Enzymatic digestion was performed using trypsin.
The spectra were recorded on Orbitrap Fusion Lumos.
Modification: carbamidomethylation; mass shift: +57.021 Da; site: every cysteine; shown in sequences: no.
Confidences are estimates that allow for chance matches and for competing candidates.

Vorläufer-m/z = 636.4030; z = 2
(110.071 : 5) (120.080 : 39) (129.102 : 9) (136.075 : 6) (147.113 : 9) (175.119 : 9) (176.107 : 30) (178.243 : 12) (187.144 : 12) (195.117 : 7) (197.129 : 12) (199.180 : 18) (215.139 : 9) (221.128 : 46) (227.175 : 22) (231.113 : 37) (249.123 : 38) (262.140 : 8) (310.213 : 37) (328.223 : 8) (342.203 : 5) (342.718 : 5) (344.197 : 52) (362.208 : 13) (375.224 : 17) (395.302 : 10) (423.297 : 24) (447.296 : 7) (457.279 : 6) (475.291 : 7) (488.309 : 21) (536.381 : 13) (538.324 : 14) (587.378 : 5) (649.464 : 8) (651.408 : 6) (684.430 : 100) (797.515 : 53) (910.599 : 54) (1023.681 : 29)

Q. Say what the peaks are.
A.
ion	m/z
y6	684.430
y8	910.599
y7	797.515
b3-18	344.197
a2	221.128
imm(F)	120.080
b2	249.123
b2-18	231.113
int. LPV	310.213
y9	1023.681
int. ILPV	423.297
int. II	227.175
y4	488.309
int. II-28	199.180
y3	375.224
int. PVLLD	538.324
b3	362.208
int. TI-28	187.144
int. PV	197.129
int. TI	215.139
y1-18	129.102
y1	147.113
int. TII	328.223
y2	262.140
a4	447.296
b4	475.291
b4-18	457.279
y5	587.378
int. LLD	342.203
y6^2	342.718

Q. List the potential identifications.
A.
#1 FTIILPVLLDK - 0.99